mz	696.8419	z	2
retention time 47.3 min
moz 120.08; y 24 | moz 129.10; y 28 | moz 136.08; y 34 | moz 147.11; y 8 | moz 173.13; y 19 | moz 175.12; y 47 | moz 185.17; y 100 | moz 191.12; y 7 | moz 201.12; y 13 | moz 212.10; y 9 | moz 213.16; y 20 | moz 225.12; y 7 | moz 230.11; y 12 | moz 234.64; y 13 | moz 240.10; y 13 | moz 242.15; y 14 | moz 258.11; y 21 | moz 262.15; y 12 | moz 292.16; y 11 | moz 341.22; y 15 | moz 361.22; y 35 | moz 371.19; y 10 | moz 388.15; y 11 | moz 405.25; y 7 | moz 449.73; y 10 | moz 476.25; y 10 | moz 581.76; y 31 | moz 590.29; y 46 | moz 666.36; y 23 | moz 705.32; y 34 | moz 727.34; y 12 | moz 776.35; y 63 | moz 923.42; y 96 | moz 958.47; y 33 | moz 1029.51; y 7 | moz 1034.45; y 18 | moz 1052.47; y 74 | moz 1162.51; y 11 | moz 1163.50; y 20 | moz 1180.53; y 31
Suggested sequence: VLQQ[Deamidated]FADNDVSR (99%)
Modifications: deamidation on Q4 | Theoretical neutral mass: 1391.6681 Da | Mass error: +0.8 ppm | Intensity explained: 74% | Backbone bonds with an ion: 10 of 11
Assigned peaks: 120.08 -> immonium F | 175.12 -> y(1) | 185.17 -> a(2) | 213.16 -> b(2) | 230.11 -> int(QQ[Deamidated]-28) | 242.15 -> int(LQ) | 258.11 -> int(QQ[Deamidated]) | 262.15 -> y(2) | 341.22 -> b(3) | 361.22 -> y(3) | 371.19 -> int(LQQ[Deamidated]) | 476.25 -> y(4) | 581.76 -> y(10)-18^2 | 590.29 -> y(5) | 705.32 -> y(6) | 776.35 -> y(7) | 923.42 -> y(8) | 1034.45 -> y(9)-18 | 1052.47 -> y(9) | 1162.51 -> y(10)-18 | 1163.50 -> y(10)-17 | 1180.53 -> y(10)

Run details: Species: Homo sapiens. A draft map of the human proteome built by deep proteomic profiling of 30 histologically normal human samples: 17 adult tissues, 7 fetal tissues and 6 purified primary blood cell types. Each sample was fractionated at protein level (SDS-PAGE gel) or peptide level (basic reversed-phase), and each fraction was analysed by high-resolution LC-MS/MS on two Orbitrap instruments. Experimental condition: clinical group: histologically normal; time: fetal; material: liver; extract: basic reversed-phase peptide fractionation; method: basic reversed-phase fractionation, LTQ Orbitrap Elite; fraction: 14. Digested with trypsin. These are HCD spectra.